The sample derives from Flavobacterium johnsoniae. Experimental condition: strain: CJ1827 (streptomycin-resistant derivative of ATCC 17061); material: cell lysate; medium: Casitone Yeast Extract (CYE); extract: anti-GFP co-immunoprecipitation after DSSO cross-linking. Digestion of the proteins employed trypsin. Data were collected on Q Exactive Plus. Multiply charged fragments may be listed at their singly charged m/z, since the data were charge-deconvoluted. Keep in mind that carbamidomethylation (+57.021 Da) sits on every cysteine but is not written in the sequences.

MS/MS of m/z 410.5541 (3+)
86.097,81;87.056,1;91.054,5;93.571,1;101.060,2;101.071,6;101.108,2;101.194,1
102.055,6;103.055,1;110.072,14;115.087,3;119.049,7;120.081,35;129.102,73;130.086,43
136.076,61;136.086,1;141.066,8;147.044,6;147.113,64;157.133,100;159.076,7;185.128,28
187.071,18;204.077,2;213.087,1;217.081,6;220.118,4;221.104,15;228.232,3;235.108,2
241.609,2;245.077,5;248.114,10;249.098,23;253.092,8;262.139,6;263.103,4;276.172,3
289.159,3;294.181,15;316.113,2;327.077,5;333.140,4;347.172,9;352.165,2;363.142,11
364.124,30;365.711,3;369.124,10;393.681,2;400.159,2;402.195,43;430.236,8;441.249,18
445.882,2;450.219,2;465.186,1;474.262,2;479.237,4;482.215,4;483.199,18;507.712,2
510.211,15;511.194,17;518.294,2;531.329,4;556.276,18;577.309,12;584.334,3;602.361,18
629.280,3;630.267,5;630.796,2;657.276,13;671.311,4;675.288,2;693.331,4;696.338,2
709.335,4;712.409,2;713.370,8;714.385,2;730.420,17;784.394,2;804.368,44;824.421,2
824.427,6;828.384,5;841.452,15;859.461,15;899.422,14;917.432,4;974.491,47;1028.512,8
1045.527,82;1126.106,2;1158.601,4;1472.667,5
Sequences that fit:
1. ALADEQARLDK [near certain, 99%]
PTMs: none
Theoretical neutral mass: 1228.6412 Da
Bonds covered: 9 of 10
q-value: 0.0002
From protein: Chemotaxis protein MotB (SAMN05444388_10823, A0A1M6PAU9)
Location: 126-136
Protein's organism: Flavobacterium johnsoniae
Fragment assignments: 86.097 -> Imm-L/I; 101.071 -> Imm-Q; 101.108 -> Imm-K; 102.055 -> Imm-E; 129.102 -> y1-18; 130.086 -> y1-17; 147.113 -> y1; 157.133 -> a2; 159.076 -> internal AD-28; 185.128 -> b2; 187.071 -> internal AD; 217.081 -> internal DE-28; 245.077 -> internal DE; 262.139 -> y2; 316.113 -> internal ADE; 365.711 -> y6(2+); 430.236 -> y7(2+); 479.237 -> y8-17(2+); 531.329 -> y4; 602.361 -> y5; 712.409 -> y6-18; 730.420 -> y6; 841.452 -> y7-18; 859.461 -> y7; 974.491 -> y8; 1045.527 -> y9; 1158.601 -> y10